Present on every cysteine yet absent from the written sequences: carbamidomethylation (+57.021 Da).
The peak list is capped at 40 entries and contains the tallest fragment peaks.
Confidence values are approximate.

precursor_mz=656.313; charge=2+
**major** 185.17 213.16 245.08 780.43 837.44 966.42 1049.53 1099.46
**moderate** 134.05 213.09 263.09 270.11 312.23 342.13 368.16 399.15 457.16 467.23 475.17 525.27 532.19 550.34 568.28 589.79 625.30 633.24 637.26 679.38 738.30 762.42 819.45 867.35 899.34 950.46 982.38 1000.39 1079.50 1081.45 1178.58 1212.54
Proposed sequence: VLVTHETGPDED [near certain, 99%]
Modified residues: none; Chemical formula: C55H86N14O23; Calculated monoisotopic mass: 1310.5990 Da; From protein: Plexin-A4 (PLXNA4, Q9HCM2); Protein positions: 80-91; Observed mass: 1310.611 Da
Fragment annotation: y1 = 134.05, a2 = 185.17, int(PD) = 213.09, b2 = 213.16, y2-H2O = 245.08, y2 = 263.09, int(GPD) = 270.11, b3 = 312.23, int(PDE) = 342.13, int(THE) = 368.16, int(GPDE) = 399.15, y4-H2O = 457.16, int(VTHE) = 467.23, y4 = 475.17, b10²⁺ = 525.27, y5 = 532.19, b5 = 550.34, b11²⁺ = 589.79, y6 = 633.24, b6 = 679.38, b7-H2O = 762.42, b7 = 780.43, y8 = 899.34, y9-H2O = 982.38, y9 = 1000.39, b10 = 1049.53, y10-H2O = 1081.45, y10 = 1099.46, b11 = 1178.58, y11 = 1212.54

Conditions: This sample is of Homo sapiens origin. Peptide fragmentation: HCD.